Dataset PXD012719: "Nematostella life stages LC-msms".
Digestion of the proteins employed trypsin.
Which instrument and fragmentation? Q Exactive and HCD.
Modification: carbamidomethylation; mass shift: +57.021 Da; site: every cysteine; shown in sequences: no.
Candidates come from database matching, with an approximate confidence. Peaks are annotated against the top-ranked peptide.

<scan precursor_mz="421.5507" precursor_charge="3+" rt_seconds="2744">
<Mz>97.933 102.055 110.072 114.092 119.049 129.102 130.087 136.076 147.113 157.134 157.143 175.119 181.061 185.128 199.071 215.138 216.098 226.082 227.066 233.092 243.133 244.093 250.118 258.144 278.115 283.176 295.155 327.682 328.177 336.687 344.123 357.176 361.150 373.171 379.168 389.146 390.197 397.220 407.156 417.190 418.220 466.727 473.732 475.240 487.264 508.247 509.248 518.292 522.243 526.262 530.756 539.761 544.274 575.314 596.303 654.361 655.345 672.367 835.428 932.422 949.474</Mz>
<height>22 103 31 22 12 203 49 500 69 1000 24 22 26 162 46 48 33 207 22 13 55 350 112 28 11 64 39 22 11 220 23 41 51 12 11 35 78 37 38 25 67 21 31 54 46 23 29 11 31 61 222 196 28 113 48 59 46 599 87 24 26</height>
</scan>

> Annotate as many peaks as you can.
147.113 (y1), 390.197 (y3), 518.292 (y4), 575.314 (y5), 672.367 (y6), 336.687 (y6^2+), 835.428 (y7), 418.220 (y7^2+), 949.474 (y8), 475.240 (y8^2+), 539.761 (y9^2+), 596.303 (y10^2+), 185.128 (b2), 129.102 (y1-18), 130.087 (y1-17), 258.144 (y2-18), 373.171 (y3-17), 654.361 (y6-18), 655.345 (y6-17), 327.682 (y6-18^2+), 328.177 (y6-17^2+), 466.727 (y8-17^2+), 530.756 (y9-18^2+), 157.134 (a2), 215.138 (internal IE-28), 216.098 (internal EN-28), 226.082 (internal EN-18), 243.133 (internal IE), 244.093 (internal EN), 250.118 (internal NY-28), 278.115 (internal NY), 283.176 (internal PGK), 357.176 (internal IEN), 389.146 (internal ENY-18), 397.220 (internal PGKN), 407.156 (internal ENY), 526.262 (internal PGKNE), 102.055 (imm E), 136.076 (imm Y)

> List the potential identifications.
1. AIENYPGKNEK: 0.99

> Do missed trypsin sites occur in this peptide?
Yes, 1: after K8.

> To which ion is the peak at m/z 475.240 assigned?
Ion y8^2+ is the peak at m/z 475.240: the last 8 residues (NYPGKNEK), charge 2+.

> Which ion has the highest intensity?
m/z 157.134 represents a2, namely the first 2 residues (AI), charge 1+, minus CO.

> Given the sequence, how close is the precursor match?
The error is 0.0 ppm, given a calculated m/z of 421.5507.